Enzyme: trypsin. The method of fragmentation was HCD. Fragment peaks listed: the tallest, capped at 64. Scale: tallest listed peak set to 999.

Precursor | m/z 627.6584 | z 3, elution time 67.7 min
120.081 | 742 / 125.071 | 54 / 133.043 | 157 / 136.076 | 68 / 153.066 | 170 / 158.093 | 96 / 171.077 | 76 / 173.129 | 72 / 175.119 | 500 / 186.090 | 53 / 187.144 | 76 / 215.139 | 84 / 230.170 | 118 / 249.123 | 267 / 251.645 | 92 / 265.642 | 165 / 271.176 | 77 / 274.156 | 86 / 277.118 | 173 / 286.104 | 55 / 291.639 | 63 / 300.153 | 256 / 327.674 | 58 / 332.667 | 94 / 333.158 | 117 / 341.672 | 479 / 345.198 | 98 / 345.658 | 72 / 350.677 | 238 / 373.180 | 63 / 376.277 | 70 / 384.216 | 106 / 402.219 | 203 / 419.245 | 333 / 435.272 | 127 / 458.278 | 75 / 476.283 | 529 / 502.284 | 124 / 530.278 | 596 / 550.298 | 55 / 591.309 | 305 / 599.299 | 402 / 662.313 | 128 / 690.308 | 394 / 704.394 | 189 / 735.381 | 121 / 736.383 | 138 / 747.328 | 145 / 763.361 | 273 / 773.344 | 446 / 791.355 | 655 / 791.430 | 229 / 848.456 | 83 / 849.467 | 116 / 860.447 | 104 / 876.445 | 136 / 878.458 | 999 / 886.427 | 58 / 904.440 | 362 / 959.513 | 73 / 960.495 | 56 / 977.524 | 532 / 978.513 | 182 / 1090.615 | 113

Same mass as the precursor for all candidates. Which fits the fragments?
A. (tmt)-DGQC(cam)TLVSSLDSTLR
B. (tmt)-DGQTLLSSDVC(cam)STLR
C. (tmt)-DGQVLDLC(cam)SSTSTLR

Final answer: A, (tmt)-DGQC(cam)TLVSSLDSTLR. Series b and y, matched ions: 14 for A, 6 for B and 5 for C.

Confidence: 99%
Fragment matches: 175.119 (y1) | 476.283 (y4) | 591.309 (y5) | 704.394 (y6) | 791.430 (y7) | 878.458 (y8) | 977.524 (y9) | 1090.615 (y10) | 345.198 (b1) | 402.219 (b2) | 530.278 (b3) | 690.308 (b4) | 791.355 (b5) | 904.440 (b6) | 158.093 (y1-NH3) | 271.176 (y2-NH3) | 860.447 (y8-H2O) | 959.513 (y9-H2O) | 960.495 (y9-NH3) | 773.344 (b5-H2O) | 886.427 (b6-H2O) | 502.284 (a3) | 662.313 (a4) | 763.361 (a5) | 876.445 (a6) | 187.144 (internal TL-CO) | 215.139 (internal TL) | 133.043 (imm C(cam)) | 230.170 (cleaved tag)